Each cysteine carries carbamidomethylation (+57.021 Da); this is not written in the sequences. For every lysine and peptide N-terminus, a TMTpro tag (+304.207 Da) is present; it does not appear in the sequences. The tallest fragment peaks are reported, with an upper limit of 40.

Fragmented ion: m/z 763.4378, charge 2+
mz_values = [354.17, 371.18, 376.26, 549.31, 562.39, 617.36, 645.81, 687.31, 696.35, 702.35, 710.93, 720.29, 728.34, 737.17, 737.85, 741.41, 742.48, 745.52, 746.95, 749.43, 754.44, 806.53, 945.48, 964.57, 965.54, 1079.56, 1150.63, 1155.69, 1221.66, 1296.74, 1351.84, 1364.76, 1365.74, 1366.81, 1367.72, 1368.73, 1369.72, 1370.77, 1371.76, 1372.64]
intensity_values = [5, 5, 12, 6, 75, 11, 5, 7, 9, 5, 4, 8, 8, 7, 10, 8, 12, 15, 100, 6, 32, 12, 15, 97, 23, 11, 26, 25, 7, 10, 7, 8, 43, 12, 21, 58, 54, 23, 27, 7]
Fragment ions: 964.57 y10, 562.39 b3, 754.44 precursor-H2O++, 1150.63 y12, 1155.69 b10, 965.54 y10 iso1, 945.48 b8, 376.26 b1, 806.53 y8, 1079.56 y11, 720.29 b5, 1351.84 b12, 371.18 y3, 354.17 y3-NH3, 702.35 b5-H2O
Rank 1: AADGTGPAPLPVR, confident
Modified residues: only the fixed ones
Calculated mass: 1524.8585 Da
Bond coverage: 7 of 12
Source protein: histidine kinase (KY5_7160, A0A291QKT2)

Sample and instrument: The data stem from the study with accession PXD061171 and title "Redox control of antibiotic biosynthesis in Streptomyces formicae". The specimen is from Streptomyces formicae. Sample details: material: whole-cell biomass; medium: SFM agar; time: 5 days growth. Protease for the digest: trypsin. Instrument: Orbitrap Eclipse; fragmentation: CID. The fragment scans are low resolution (about ±0.5 m/z).